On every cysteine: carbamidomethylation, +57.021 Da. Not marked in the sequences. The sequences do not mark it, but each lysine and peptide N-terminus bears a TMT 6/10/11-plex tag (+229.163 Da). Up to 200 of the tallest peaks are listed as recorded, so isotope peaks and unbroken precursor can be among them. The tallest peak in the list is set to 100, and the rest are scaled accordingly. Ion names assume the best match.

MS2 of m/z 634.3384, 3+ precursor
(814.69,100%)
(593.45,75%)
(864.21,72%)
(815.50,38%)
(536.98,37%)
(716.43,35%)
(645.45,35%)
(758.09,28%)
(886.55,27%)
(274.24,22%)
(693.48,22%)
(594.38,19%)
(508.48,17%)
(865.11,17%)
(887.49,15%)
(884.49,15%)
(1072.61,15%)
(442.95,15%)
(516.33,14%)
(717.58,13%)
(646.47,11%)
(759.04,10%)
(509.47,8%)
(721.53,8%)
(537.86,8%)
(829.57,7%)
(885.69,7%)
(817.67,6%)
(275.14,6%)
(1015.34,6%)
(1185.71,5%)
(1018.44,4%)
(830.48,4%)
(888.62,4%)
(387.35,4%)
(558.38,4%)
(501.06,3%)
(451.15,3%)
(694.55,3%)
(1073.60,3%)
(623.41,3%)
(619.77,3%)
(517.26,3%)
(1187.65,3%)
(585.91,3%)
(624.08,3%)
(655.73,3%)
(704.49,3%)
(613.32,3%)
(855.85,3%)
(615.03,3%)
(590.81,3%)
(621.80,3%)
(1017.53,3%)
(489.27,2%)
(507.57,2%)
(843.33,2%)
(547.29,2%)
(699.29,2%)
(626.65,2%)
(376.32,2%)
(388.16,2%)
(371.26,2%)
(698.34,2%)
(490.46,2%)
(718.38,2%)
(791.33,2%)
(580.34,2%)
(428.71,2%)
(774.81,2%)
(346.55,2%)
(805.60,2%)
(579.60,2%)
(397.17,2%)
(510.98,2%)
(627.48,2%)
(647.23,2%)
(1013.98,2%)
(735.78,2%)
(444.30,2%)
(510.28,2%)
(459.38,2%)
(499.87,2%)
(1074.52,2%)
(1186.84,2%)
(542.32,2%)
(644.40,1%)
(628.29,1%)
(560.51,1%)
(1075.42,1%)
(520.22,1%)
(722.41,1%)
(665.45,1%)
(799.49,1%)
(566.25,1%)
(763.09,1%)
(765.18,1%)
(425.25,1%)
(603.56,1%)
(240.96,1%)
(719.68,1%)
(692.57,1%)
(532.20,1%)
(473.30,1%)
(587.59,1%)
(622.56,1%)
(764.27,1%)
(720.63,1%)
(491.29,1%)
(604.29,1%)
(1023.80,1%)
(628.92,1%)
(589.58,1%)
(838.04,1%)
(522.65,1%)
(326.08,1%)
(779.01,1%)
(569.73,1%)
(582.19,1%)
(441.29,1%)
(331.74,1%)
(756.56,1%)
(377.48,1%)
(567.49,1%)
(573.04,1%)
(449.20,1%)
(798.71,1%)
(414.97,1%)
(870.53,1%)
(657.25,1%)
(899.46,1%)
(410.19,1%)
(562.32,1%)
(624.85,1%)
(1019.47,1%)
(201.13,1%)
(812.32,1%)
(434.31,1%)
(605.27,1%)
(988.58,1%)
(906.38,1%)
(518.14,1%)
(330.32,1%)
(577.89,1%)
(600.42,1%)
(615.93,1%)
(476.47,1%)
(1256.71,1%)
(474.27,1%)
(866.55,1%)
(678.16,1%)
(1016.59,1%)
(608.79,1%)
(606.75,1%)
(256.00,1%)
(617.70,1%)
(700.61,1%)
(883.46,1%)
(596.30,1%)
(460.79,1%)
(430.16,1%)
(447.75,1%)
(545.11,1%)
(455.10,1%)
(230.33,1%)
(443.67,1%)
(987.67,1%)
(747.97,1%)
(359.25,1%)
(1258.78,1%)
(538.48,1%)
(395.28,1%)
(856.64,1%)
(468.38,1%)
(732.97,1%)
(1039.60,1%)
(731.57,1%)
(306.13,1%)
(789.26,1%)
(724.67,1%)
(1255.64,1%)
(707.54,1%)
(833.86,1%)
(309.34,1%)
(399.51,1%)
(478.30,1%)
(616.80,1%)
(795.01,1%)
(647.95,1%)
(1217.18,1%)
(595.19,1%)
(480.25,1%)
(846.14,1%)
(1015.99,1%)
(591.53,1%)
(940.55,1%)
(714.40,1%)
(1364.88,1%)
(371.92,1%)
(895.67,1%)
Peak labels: y2 at 274.24, y3 at 387.35, y4 at 516.33, y5 at 645.45, y6 at 716.43, y7 at 829.57, y8 at 886.55, y9 at 1017.53, y10^2+ at 590.81, b3 at 558.38, b4 at 721.53, b5 at 884.49, b5^2+ at 442.95, b6^2+ at 508.48, b7 at 1072.61, b7^2+ at 536.98, b8 at 1185.71, b8^2+ at 593.45, b11^2+ at 758.09, b12^2+ at 814.69, b13^2+ at 864.21, y6-H2O at 698.34, b4-NH3 at 704.49, b10^2+ or a4 at 693.48, y4 isotope at 517.26, y5 isotope at 646.47, y6 isotope at 717.58, b4 isotope at 722.41, y7 isotope at 830.48, b5 isotope at 885.69, y8 isotope at 887.49, b7 isotope at 1073.60, b8 isotope at 1186.84
Candidate sequences:
#1 SLQYYMGLAEELVR 99%
PTMs: only the fixed ones | Molecular formula: C83[13C]4H138N19[15N]O25S | Calculated mass: 1899.9967 Da | Mass error: -1.8 ppm | Bonds covered: 11 of 13 | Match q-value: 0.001 | Species: Homo sapiens | Measured neutral mass: 1899.993 Da

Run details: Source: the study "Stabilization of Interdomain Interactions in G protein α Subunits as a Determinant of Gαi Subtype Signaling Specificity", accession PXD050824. Sample species: Homo sapiens. Protein digestion was performed with trypsin. Recorded with CID fragmentation (instrument: Orbitrap Fusion). Fragment tolerance: 0.5 m/z.